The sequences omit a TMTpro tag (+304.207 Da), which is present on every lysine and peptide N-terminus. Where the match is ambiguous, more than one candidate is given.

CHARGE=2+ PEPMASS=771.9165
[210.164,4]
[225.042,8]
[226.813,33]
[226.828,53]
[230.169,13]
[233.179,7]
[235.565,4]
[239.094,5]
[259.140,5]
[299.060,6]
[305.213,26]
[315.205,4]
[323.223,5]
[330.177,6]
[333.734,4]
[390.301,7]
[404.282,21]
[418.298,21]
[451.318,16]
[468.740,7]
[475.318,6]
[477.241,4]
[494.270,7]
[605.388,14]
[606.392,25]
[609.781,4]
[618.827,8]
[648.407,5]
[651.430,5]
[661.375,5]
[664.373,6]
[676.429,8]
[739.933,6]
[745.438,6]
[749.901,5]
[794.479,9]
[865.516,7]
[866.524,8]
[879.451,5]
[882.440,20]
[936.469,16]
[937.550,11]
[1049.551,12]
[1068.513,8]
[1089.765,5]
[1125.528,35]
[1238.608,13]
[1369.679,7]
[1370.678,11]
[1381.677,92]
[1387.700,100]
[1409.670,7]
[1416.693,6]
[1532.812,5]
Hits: {"LGGESMGLFATR": 0.99}
Modifications: only the fixed ones | Calculated mass: 1541.8197 Da | Error: -0.8 ppm | Intensity explained: 25% | Bond coverage: 6 of 11 | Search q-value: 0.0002 | Protein: TsaA-like domain-containing protein (Bd0451, Q6MQL4) | Taxon: Bdellovibrio bacteriovorus | Residues whose order the peaks leave open: G3-E4, S5-M6, F9-R12
Peak identities:
* 1125.528 = y11
* 305.213 = cleaved tag
* 418.298 = b1
* 882.440 = y8
* 936.469 = b7
* 1049.551 = b8
* 1068.513 = y10
* 494.270 = y4
* 390.301 = a1
* 330.177 = y3-NH3
* 664.373 = y6
* 475.318 = b2
* 259.140 = y2-NH3
* 879.451 = b6
* 661.375 = b4
* 477.241 = y4-NH3

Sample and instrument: This sample is of Bdellovibrio bacteriovorus HD100 origin. The sample: strain: HD100 and K-12 MG1655; material: cell pellet; genotype: wild type; medium: Ca/HEPES buffer. Proteolysis: trypsin. The instrument was Orbitrap Fusion Lumos.